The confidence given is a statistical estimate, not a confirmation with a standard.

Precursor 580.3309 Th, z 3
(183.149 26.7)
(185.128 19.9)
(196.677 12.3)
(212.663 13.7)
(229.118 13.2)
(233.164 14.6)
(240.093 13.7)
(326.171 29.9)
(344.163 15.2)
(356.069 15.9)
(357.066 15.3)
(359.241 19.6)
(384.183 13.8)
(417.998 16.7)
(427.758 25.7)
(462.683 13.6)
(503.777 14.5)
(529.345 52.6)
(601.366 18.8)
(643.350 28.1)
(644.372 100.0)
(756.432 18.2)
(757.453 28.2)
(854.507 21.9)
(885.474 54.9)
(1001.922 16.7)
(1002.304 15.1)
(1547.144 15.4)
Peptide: LPVM[+15.9949]SVLEPLDAVALR
P(correct): 0.90
Modifications: oxidation on M4 | Formula: C78H135N19O23S | Error: +0.6 ppm | Explained intensity: 68% | Cleavages seen: 7 of 15 | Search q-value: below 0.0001 | Protein's organism: Chlorobaculum tepidum | Neutral mass: 1737.971 Da | Order not fixed by the main ion series: L1-V6, A12-V13, A14-R16
Interpreted peaks:
* 644.372 = y6
* 885.474 = b8
* 529.345 = y5
* 326.171 = int PLD
* 757.453 = y7
* 643.350 = b6
* 183.149 = a2
* 427.758 = y8^2
* 854.507 = y8
* 185.128 = int AL
* 359.241 = y3
* 756.432 = b7
* 344.163 = int PVM[+15.9949]
* 229.118 = int LD

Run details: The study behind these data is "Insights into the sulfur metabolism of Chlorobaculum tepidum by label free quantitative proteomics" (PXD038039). Sample: Chlorobaculum tepidum TLS. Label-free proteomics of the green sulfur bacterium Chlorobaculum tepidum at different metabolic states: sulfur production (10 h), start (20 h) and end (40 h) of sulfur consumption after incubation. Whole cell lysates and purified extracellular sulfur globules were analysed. Experimental condition: material: whole cell lysate; time: 40 hours post incubation. The peptides result from digestion with trypsin. Fragmentation: HCD.